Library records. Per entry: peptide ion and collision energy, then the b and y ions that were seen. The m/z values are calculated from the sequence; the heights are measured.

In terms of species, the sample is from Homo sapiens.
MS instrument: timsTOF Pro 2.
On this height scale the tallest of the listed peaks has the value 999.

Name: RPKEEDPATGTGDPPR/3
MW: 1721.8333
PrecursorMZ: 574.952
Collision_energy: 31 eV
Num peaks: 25
254.161 208 b2
369.224 999 y3
378.188 468 b6^2
382.256 265 b3
426.714 294 b7^2
462.233 198 b8^2
484.251 338 y4
484.743 217 y10^2
511.299 130 b4
512.757 48 b9^2
541.267 376 b10^2
541.273 328 y5
640.341 193 b5
642.321 116 y6
671.299 217 y13^2
677.815 222 b13^2
699.342 333 y7
735.347 48 y14^2
755.368 517 b6
800.390 314 y8
852.421 121 b7
871.427 53 y9
923.458 179 b8
968.480 275 y10
1024.506 338 b9

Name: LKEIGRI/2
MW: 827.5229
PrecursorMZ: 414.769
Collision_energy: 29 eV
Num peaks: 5
345.224 307 y3
371.229 79 b3
458.309 465 y4
587.351 999 y5
715.446 194 y6

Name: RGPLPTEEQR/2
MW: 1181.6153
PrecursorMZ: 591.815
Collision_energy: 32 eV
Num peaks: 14
303.178 999 y2
424.267 642 b4
432.220 58 y3
521.319 386 b5
561.263 154 y4
622.367 48 b6
662.310 130 y5
751.410 121 b7
759.363 381 y6
872.447 53 y7
880.452 328 b8
969.500 58 y8
1008.511 101 b9
1026.521 179 y9

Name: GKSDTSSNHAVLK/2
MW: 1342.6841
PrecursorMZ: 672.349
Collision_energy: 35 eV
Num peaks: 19
260.197 801 y2
273.156 362 b3
359.265 999 y3
388.183 351 b4
430.302 659 y4
489.230 549 b5
567.361 560 y5
576.262 121 b6
681.404 121 y6
768.436 132 y7
777.337 461 b8
855.468 516 y8
914.396 494 b9
956.516 560 y9
985.433 856 b10
1071.543 560 y10
1084.502 121 b11
1158.575 560 y11
1197.586 494 b12

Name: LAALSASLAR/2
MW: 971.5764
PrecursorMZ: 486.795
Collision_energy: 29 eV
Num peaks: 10
256.166 579 b3
359.240 680 y3
446.272 260 y4
517.309 999 y5
527.319 443 b6
604.341 780 y6
614.351 337 b7
717.425 337 y7
788.462 508 y8
859.500 148 y9

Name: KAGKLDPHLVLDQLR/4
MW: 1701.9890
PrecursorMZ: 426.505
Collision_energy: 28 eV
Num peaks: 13
288.203 567 y2
416.262 999 y3
424.243 471 b8^2
480.785 701 b9^2
531.289 547 y4
545.822 106 y9^2
613.367 615 b6
644.373 480 y5
644.375 471 b12^2
710.420 202 b7
743.441 461 y6
847.478 230 b8
856.525 221 y7

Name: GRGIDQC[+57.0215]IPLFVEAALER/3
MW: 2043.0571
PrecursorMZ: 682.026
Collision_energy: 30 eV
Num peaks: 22
304.162 321 y2
417.246 489 y3
488.283 357 y4
499.248 350 b9^2
499.262 992 b5
555.790 146 b10^2
559.320 467 y5
572.822 649 y10^2
627.321 335 b6
629.364 262 y11^2
678.858 999 b12^2
688.362 350 y6
743.380 87 b13^2
787.352 284 b7
787.431 314 y7
900.436 350 b8
934.499 445 y8
935.480 430 b17^2
1047.583 153 y9
1110.572 335 b10
1144.636 365 y10
1257.641 190 b11

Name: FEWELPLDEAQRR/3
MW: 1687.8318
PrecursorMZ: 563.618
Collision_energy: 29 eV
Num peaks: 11
277.118 999 b2
330.183 679 y5^2
331.220 466 y2
492.765 747 y8^2
549.307 757 y9^2
613.828 902 y10^2
659.358 679 y5
706.868 718 y11^2
771.389 223 y12^2
915.461 194 b7
984.522 262 y8

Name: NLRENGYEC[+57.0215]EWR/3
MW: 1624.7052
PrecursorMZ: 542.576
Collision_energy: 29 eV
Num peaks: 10
361.198 999 y2
384.235 838 b3
490.241 193 y3
513.278 161 b4
650.271 822 y4
684.342 999 b6
699.796 322 y10^2
756.338 483 y11^2
779.314 210 y5
942.377 790 y6

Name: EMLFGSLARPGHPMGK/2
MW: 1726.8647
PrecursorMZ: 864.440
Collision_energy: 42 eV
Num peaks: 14
374.174 999 b3
432.228 413 y4
521.243 190 b4
569.286 172 y5
578.264 861 b5
723.361 465 y7
849.417 413 b8
950.499 982 y9
1150.615 586 y11
1159.593 344 b11
1207.636 241 y12
1296.652 465 b12
1354.705 379 y13
1524.745 224 b14

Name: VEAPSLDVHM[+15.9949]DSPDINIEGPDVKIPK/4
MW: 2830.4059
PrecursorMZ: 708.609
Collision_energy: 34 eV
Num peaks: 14
229.118 703 b2
244.166 999 y2
300.155 581 b3
484.240 530 b5
491.782 500 y9^2
605.346 622 y11^2
605.774 275 b11^2
699.440 601 y6
796.493 255 y7
853.514 143 y8
982.557 102 y9
1095.641 102 y10
1218.110 306 y22^2
1322.768 296 y12